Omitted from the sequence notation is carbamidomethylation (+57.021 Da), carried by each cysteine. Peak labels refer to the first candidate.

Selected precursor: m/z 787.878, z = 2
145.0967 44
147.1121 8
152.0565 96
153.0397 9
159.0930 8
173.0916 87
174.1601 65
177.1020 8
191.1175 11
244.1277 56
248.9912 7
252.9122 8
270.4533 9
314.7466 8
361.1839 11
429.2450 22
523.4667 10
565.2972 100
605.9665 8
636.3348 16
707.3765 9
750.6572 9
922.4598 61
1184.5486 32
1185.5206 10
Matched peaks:
145.0967,a2
147.1121,y1
173.0916,b2
244.1277,b3
565.2972,y5
636.3348,y6
707.3765,y7
922.4598,y9
1184.5486,y11
Candidate sequences:
* TAAFDFTNAAPSAYK, probability 0.99
Modified residues: none; Chemical formula: C72H103N17O23; Theoretical neutral mass: 1573.7413 Da; Share of listed intensity explained: 58%; Precursor neutral mass: 1573.741 Da; Residues whose order the peaks leave open: T1-A2, D5-F6, T7-N8, P11-Y14

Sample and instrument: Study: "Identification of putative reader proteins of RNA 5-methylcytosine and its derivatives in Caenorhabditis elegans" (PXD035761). The sample was taken from Caenorhabditis elegans. Sample details: material: whole worm lysate, RNA bait pulldown; time: gravid adult; medium: NGM plates with E. coli HB101. Enzyme used for proteolysis: trypsin. Spectra were acquired on Q Exactive. Where isotope peaks gave a fragment's charge, it was converted to its singly charged m/z.